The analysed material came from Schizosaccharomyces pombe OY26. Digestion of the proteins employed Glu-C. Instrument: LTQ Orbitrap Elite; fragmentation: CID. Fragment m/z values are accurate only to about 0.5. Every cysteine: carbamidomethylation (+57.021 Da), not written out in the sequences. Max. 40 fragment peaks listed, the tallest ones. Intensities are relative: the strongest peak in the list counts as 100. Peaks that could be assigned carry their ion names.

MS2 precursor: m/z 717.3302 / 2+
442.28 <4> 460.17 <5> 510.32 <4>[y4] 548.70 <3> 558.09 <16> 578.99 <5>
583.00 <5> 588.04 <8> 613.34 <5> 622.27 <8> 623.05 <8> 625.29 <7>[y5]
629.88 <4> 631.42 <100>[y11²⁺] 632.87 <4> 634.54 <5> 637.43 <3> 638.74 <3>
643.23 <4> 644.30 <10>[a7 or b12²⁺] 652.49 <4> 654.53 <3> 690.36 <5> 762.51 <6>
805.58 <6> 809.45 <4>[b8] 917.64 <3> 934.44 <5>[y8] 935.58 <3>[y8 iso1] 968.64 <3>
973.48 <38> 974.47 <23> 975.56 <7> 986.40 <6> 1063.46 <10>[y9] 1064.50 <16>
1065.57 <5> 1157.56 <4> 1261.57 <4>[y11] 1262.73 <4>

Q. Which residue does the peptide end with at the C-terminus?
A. E, that is, glutamate.

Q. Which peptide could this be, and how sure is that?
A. {"TAPTETAHDFSKE": "99%"}

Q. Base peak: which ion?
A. m/z 631.42 represents y11²⁺, namely the last 11 residues (PTETAHDFSKE), charge 2+.

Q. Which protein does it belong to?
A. Meiotically up-regulated protein C8C9.04 (SPAC8C9.04, O14273), residues 451 to 463.

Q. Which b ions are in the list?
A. b8.